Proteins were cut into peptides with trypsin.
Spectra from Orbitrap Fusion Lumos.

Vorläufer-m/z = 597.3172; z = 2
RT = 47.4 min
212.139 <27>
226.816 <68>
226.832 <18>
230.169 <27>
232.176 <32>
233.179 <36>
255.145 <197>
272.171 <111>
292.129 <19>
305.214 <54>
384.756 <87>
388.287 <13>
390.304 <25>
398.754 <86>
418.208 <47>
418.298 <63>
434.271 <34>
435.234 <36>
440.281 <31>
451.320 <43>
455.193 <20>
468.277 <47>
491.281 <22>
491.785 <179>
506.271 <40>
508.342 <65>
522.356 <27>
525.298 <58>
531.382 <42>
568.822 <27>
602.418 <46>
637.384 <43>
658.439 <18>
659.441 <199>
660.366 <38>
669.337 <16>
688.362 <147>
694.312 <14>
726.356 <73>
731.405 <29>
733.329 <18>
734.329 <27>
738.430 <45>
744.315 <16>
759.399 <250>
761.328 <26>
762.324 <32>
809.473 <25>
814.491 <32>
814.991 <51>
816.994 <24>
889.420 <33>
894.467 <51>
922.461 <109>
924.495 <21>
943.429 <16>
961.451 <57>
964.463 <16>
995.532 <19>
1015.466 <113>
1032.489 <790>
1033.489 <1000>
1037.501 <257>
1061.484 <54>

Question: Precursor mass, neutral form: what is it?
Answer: 1192.620 Da [(m/z − 1.00728) × 2].

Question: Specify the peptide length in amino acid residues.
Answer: Peptide length = 7 residues.

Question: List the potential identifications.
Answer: {"[TMTpro]-YGYAYPR": "high"}

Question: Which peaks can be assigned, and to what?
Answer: 759.399 b4 | 255.145 y2-NH3 | 688.362 b3 | 272.171 y2 | 922.461 b5 | 726.356 y6 | 525.298 b2 | 305.214 tag ion | 894.467 a5 | 418.208 y3-NH3 | 468.277 b1 | 506.271 y4 | 660.366 a3 | 435.234 y3 | 440.281 a1 | 731.405 a4 | 455.193 int GYAY | 292.129 int GYA | 669.337 y5
Likely also present: [TMTpro]-IIAGHADATEGK[TMTpro] [z=3] - 451.320 y1 | 508.342 y2 | 531.382 b2 | 602.418 b3 | 637.384 y3 | 659.441 b4 | 738.430 y4 | 924.495 y6 | 995.532 y7